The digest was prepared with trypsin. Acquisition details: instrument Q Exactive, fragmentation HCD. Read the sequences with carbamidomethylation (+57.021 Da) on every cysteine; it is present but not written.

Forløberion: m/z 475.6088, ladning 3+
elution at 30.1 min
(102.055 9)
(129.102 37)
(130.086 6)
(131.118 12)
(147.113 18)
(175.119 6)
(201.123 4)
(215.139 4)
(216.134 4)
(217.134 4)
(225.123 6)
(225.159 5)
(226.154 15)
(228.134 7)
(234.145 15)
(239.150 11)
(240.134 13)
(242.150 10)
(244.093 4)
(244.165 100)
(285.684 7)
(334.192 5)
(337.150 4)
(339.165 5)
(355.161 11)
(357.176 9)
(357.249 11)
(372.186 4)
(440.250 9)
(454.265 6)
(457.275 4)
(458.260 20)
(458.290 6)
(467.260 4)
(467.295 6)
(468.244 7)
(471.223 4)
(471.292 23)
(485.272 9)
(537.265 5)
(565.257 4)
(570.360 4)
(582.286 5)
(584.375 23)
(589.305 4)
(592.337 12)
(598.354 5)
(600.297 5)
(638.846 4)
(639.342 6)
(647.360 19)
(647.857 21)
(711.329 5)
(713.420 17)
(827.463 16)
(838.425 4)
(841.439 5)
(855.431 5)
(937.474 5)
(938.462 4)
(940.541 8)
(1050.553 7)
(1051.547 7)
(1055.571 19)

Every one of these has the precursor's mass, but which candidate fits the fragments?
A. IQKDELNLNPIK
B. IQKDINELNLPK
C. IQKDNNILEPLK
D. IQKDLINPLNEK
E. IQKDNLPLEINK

B, IQKDINELNLPK. b and y ions with a match: 10 for A, 14 for B, 8 for C, 8 for D and 7 for E.

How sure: almost certain
Assigned peaks: 244.17 y2, 129.10 y1-H2O, 471.29 y4, 584.38 y5, 647.86 y11-NH3²⁺, 647.36 y11-H2O²⁺, 1055.57 y9, 147.11 y1, 713.42 y6, 827.46 y7, 226.15 y2-H2O, 592.34 y10²⁺, 357.25 y3, 242.15 b2, 485.27 b4, 102.06 imm. E, 357.18 internal INE, 940.54 y8, 468.24 b4-NH3, 228.13 internal IN, 1051.55 b9-NH3, 1050.55 b9-H2O, 225.12 b2-NH3, 130.09 y1-NH3, 454.27 y4-NH3, 598.35 b5, 339.17 internal INE-H2O, 841.44 b7, 570.36 a5, 372.19 internal QKD, 457.28 a4, 467.26 b4-H2O, 244.09 internal NE